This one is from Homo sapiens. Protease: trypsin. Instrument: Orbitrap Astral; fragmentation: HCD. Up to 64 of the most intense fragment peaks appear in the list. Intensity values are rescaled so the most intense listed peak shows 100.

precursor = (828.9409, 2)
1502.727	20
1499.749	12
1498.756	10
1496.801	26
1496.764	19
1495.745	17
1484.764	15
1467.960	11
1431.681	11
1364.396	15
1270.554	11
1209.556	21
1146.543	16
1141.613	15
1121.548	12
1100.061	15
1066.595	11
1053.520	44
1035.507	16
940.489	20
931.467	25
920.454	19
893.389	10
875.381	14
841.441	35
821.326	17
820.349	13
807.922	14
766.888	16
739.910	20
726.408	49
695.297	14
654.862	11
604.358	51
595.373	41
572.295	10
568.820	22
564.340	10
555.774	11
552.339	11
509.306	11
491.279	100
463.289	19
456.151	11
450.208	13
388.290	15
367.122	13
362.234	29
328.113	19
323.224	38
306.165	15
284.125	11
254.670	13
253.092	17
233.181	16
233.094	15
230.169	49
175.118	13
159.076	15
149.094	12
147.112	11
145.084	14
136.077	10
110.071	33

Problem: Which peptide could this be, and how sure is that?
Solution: [TMTpro]-GEIPDDMGSK[TMTpro]
Reliability: very high

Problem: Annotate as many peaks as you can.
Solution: int(PDD) 328.113, b1 362.234, a2 463.289, b2 491.279, y3 595.373, b3 604.358, y4 726.408, y5 841.441, b6 931.467, y7-H2O 1035.507, y7 1053.520

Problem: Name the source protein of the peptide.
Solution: Disks large homolog 1 (DLG1, Q12959), residues 668 to 677.

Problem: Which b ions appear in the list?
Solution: b1, b2, b3 and b6.

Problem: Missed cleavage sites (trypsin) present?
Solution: It has none.

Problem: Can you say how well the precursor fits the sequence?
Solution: -0.8 ppm, based on a calculated m/z of 828.9416.